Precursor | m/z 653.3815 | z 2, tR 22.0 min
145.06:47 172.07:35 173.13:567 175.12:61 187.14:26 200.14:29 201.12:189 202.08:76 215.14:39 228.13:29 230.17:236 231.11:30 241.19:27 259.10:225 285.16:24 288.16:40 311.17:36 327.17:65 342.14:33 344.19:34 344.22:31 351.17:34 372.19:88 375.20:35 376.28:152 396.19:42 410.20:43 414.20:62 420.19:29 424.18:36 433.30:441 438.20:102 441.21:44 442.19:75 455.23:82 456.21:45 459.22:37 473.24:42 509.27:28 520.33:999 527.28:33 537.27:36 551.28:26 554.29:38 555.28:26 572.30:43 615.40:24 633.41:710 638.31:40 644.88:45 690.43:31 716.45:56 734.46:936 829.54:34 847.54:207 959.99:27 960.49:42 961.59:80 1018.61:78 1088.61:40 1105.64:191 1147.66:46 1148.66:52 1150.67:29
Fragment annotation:
mz,ion
376.28,y1 +K(+229.16)
433.30,y2 +G
520.33,y3 +S
633.41,y4 +L
734.46,y5 +T
847.54,y6 +L
961.59,y7 +N
1018.61,y8 +G
1105.64,y9 +S
201.12,b2 +TV
288.16,b3 +S
459.22,b5 +GN
572.30,b6 +L
615.40,y4-H2O
716.45,y5-H2O
829.54,y6-H2O
1088.61,y9-NH3
327.17,b4-H2O
441.21,b5-H2O
442.19,b5-NH3
554.29,b6-H2O
555.28,b6-NH3
173.13,a2
145.06,int SG
172.07,int GN
187.14,int LT-CO
200.14,int NL-CO
215.14,int LT
228.13,int NL
259.10,int SGN
285.16,int GNL
372.19,int SGNL
230.17,intact tag
Potential peptides:
1. TVSGNLTLSGK(+229.16) (secure)
Calculated monoisotopic mass: 1304.7503 Da
Explained intensity: 82%
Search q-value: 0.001
Precursor neutral mass: 1304.748 Da
Residues whose order the peaks leave open: T1-V2

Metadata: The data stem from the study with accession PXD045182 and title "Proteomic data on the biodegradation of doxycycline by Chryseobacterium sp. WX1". The biological source of the sample is Chryseobacterium sp. P567. A doxycycline-degrading bacterium, Chryseobacterium sp. WX1, was studied to understand the molecular basis of doxycycline degradation. Cells were grown in triplicate in degradation medium with or without doxycycline (50 mg/L) for 24 h, and proteomes were compared by TMT-labelled quantitative proteomics, with the pooled TMT sample fractionated into 14 runs. Conditions of this sample: strain: WX1; material: cells; time: 24 h; medium: doxycycline degradation medium. The protease here was trypsin. Instrument and fragmentation method: Orbitrap Exploris 480, HCD.